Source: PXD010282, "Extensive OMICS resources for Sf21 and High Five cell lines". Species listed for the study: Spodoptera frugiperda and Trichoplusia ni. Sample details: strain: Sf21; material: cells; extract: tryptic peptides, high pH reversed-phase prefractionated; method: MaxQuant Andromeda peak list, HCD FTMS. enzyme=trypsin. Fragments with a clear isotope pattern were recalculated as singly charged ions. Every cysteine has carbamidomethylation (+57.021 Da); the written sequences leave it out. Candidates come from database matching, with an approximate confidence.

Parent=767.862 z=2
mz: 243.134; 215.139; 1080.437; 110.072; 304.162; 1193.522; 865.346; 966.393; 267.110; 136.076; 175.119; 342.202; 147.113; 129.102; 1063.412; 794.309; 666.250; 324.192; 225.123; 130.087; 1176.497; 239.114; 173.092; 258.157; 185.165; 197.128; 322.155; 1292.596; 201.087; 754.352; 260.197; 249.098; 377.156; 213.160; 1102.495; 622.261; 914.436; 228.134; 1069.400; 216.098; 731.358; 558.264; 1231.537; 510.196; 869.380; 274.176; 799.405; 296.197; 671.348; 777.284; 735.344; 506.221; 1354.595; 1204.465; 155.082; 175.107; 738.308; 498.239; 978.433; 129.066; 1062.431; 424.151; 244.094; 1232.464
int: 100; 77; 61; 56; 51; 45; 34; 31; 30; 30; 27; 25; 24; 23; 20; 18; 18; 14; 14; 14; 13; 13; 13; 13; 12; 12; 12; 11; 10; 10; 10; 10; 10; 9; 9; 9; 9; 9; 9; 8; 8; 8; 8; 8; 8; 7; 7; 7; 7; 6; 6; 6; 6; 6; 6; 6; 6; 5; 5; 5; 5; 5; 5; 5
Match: ELVLNTAQCSDER
Reliability: confident, 99%
PTMs: only the fixed ones
Formula: C61H103N19O25S
Calculated monoisotopic mass: 1533.7093 Da
Explained intensity: 59%
Bonds covered: 10 of 12
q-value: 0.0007
Observed mass: 1533.709 Da
Labelled peaks:
ion	m/z
int(TA-H2O)	155.08
int(TA)	173.09
y1+	175.12
int(LV-CO)	185.17
int(LV)	213.16
a2+	215.14
int(NT)	216.10
b2-H2O+	225.12
int(LN)	228.13
b2+	243.13
y2+	304.16
b3-H2O+	324.19
b3+	342.20
y4+	506.22
y5+	666.25
y6-NH3+	777.28
y6+	794.31
y7+	865.35
y8+	966.39
y9-H2O+	1062.43
y9-NH3+	1063.41
y9+	1080.44
y10-NH3+	1176.50
y10+	1193.52
y11+	1292.60